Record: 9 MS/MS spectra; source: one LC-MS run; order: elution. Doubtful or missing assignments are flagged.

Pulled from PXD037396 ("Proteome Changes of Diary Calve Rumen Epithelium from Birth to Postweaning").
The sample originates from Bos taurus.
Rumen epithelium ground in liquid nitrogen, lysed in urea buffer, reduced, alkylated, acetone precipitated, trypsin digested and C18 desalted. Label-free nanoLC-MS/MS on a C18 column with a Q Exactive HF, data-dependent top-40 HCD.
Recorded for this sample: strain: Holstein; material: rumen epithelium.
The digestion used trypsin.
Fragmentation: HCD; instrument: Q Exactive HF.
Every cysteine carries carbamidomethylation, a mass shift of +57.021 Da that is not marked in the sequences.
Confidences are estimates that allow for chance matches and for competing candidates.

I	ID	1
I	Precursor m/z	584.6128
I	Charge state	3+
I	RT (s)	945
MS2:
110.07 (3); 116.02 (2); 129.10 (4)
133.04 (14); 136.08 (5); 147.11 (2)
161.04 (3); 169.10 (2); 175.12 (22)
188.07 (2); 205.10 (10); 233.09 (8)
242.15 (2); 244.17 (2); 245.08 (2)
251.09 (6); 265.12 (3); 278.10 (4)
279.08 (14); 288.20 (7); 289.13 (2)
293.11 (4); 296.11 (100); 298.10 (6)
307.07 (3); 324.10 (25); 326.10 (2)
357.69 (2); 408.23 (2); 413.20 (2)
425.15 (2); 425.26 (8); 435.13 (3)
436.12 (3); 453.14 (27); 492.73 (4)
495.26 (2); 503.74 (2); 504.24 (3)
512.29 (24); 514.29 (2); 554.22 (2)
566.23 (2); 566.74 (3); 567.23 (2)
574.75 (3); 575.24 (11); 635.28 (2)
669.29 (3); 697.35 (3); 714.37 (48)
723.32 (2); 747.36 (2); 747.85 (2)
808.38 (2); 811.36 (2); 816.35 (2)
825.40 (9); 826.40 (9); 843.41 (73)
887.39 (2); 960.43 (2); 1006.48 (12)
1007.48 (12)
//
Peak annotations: nothing assigned
Rank 1: not identified
Some peaks fit a peptide that may have been co-isolated: CYEMASHLR/2 at m/z 583.76, with y1 175.12, y2 288.20, b2 324.10, y3 425.26, b3 453.14, y4 512.29, y6 714.37, y7 843.41, y8 1006.48

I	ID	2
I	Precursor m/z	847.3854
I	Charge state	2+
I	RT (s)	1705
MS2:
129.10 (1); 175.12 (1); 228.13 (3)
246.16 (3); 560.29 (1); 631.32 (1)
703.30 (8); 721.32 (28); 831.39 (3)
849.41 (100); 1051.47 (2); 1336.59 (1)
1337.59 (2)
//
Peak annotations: nothing assigned
Rank 1: no peptide assigned

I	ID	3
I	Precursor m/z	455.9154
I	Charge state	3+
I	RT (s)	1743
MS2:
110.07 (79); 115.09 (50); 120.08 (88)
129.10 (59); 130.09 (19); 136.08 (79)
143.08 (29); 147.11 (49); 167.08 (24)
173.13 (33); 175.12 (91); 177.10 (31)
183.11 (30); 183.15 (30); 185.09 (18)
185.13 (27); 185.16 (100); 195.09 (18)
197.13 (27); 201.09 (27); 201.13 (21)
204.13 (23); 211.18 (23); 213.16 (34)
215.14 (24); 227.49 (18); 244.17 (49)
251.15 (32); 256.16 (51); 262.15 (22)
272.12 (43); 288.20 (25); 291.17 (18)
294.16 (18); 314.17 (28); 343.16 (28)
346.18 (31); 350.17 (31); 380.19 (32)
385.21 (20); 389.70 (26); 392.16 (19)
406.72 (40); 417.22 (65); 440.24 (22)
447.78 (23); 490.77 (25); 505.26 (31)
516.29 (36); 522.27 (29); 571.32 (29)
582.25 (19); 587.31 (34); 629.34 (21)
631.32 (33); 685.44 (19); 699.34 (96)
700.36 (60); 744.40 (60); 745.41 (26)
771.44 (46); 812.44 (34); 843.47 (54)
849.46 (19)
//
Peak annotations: nothing assigned
Rank 1: no peptide assigned

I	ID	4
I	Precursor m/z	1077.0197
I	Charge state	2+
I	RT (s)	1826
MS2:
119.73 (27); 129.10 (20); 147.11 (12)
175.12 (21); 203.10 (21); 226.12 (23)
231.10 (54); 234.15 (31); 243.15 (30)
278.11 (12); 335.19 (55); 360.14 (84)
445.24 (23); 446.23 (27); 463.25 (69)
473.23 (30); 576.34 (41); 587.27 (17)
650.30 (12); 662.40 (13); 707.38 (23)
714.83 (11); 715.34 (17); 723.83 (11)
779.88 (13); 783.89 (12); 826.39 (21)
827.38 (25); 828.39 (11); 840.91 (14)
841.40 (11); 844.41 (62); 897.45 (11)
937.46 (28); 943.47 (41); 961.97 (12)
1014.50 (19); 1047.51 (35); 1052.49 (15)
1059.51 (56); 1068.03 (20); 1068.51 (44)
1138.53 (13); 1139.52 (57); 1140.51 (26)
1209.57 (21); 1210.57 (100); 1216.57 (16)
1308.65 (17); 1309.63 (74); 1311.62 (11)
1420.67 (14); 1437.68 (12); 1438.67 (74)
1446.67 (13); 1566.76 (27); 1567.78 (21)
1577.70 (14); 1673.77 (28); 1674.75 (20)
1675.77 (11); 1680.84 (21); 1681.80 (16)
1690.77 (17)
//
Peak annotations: nothing assigned
Rank 1: not identified
Some peaks fit a peptide that may have been co-isolated: TEELNKEVASNTEMIQTSK/2 at m/z 1076.52, with y1 147.11, b2 231.10, y2 234.15, y3 335.19, b3 360.14, y4 463.25, b4 473.23, y5 576.34, b5 587.27, y6 707.38, b7 844.41, b8 943.47, b9 1014.50, y10 1138.53, y12 1308.65, y13 1437.68

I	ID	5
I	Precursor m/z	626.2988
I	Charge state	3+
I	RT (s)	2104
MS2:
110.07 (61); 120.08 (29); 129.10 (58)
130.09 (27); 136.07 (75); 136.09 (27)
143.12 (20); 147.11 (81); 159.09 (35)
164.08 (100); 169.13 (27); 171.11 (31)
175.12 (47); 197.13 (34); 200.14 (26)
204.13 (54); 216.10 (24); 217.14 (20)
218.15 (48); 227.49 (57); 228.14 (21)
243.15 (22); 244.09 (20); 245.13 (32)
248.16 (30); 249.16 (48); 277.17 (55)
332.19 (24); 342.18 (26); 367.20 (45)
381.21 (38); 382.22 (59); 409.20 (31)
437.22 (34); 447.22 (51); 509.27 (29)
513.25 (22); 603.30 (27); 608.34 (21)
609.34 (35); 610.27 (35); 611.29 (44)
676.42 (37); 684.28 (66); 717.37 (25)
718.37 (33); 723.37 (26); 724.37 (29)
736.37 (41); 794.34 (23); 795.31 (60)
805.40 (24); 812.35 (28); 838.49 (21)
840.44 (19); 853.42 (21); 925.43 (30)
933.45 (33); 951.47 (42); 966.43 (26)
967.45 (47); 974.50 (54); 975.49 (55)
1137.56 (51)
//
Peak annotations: nothing assigned
Rank 1: unassigned

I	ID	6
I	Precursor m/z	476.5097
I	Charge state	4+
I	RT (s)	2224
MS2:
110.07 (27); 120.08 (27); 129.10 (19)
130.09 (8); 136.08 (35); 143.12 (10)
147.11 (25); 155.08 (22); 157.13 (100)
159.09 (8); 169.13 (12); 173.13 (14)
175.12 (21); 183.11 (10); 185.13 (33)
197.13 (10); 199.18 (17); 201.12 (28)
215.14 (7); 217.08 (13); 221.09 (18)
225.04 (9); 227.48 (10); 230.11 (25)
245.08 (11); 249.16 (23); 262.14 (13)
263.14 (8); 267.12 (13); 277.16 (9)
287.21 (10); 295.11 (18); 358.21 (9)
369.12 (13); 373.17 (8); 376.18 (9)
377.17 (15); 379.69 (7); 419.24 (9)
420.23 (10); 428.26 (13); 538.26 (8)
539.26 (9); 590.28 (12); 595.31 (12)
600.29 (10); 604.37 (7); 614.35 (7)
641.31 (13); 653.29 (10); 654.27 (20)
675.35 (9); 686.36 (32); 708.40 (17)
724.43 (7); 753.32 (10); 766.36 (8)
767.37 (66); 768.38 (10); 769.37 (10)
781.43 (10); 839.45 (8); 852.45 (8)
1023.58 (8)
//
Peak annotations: nothing assigned
Rank 1: no confident match

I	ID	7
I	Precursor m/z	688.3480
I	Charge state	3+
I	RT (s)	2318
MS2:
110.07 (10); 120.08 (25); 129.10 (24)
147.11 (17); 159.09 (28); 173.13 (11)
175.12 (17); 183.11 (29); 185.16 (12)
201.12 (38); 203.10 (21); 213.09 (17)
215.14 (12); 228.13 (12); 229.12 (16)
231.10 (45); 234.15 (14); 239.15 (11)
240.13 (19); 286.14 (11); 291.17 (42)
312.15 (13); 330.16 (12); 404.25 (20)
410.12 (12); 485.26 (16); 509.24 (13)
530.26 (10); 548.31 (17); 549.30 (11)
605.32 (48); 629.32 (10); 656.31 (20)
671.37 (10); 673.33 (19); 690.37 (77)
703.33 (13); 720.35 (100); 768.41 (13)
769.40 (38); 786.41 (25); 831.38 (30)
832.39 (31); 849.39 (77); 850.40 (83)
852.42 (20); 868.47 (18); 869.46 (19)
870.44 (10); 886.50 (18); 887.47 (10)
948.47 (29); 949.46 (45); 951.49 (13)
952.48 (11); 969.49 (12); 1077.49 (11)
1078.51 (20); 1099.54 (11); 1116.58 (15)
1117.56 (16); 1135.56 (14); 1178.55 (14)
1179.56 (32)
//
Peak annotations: nothing assigned
Rank 1: unknown

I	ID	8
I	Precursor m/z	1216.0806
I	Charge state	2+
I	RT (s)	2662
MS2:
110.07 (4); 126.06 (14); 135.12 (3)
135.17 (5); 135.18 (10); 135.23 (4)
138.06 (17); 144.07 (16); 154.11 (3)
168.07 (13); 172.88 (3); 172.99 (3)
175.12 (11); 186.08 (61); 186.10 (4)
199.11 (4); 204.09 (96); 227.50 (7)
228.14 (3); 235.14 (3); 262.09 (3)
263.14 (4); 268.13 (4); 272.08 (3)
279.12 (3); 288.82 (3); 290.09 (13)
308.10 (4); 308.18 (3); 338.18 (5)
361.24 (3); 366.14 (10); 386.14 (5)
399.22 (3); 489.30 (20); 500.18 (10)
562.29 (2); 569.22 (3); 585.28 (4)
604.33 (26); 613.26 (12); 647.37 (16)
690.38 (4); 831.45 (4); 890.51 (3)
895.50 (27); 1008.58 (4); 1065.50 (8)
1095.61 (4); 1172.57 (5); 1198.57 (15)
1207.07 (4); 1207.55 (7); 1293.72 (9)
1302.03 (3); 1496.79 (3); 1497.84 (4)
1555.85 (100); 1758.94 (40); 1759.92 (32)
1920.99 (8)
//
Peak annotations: nothing assigned
Rank 1: unknown

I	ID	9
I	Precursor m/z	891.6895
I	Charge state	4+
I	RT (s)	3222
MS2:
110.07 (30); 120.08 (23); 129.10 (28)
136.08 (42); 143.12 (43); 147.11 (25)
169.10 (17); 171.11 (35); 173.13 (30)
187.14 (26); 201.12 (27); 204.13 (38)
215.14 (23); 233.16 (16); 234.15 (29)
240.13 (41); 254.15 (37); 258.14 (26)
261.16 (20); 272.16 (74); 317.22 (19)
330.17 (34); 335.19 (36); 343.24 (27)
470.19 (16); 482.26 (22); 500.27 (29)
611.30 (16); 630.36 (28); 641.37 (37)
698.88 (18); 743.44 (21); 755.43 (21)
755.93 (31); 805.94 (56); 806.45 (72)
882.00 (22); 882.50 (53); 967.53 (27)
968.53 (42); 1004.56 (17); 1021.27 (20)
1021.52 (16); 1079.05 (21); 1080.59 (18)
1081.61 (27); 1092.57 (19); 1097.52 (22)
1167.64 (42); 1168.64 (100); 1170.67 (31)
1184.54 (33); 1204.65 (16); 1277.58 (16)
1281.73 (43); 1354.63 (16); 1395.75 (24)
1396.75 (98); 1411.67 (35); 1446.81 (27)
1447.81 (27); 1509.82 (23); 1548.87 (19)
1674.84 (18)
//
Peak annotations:
* 110.07 = immonium H
* 120.08 = immonium F
* 630.36 = y5
* 743.44 = y6
* 1004.56 = y8
* 1097.52 = b30³⁺
* 1674.84 = y14
Rank 1: MTIAGTTDTPTDVTHHPIPSEEDINFILNEVR (prob. 0.60)